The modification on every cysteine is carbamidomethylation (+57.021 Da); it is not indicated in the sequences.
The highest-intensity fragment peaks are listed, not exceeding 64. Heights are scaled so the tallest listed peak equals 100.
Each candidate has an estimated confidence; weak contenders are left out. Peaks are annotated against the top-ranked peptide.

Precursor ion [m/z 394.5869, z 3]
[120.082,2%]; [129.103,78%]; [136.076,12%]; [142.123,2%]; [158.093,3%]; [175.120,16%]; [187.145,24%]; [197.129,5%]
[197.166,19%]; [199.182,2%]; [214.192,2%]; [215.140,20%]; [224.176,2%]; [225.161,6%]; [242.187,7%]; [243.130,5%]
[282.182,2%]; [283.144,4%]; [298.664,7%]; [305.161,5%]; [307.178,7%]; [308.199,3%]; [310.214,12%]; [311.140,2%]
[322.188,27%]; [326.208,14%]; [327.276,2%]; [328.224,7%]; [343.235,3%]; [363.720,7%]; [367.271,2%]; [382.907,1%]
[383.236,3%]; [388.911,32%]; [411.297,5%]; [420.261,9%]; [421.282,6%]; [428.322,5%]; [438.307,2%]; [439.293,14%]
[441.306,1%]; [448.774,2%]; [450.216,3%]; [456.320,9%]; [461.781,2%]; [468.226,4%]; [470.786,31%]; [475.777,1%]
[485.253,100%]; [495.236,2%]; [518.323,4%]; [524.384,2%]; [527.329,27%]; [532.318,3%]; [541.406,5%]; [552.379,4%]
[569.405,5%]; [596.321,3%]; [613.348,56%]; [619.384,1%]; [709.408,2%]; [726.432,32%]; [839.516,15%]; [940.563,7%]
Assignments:
y1 175.120
y2 322.188
y3 485.253
y3^2 243.130
y4 613.348
y4^2 307.178
y5 726.432
y5^2 363.720
y6 839.516
y6^2 420.261
y7 940.563
y7^2 470.786
y8^2 527.329
b2 242.187
b3 343.235
b4 456.320
b5 569.405
y1-NH3 158.093
y2-NH3 305.161
y3-NH3 468.226
y4-NH3 596.321
y4-NH3^2 298.664
y5-NH3 709.408
y7-H2O^2 461.781
y8-H2O^2 518.323
b2-H2O 224.176
b2-NH3 225.161
b3-NH3 326.208
b4-H2O 438.307
b4-NH3 439.293
b5-NH3 552.379
a2 214.192
a4 428.322
a5 541.406
p-NH3^3 388.911
IT-CO internal 187.145
IT-H2O internal 197.129
IT internal 215.140
YF-CO internal 283.144
ITL-H2O internal 310.214
YF internal 311.140
ITL internal 328.224
ITLL internal 441.306
immonium F 120.082
immonium Y 136.076
Possible sequences:
  KITLLKYFR, 99%
Mods: none | Chemical formula: C58H96N14O12 | Theoretical neutral mass: 1180.7332 Da | Error: +4.8 ppm | Share of listed intensity explained: 80% | Protein match: Serine/threonine-protein kinase PLK1 (PLK1, P53350) | Protein's organism: Homo sapiens | Order not fixed by the main ion series: none

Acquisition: The sample comes from Homo sapiens. The proteins were cleaved with trypsin. Precursor fragmentation: HCD.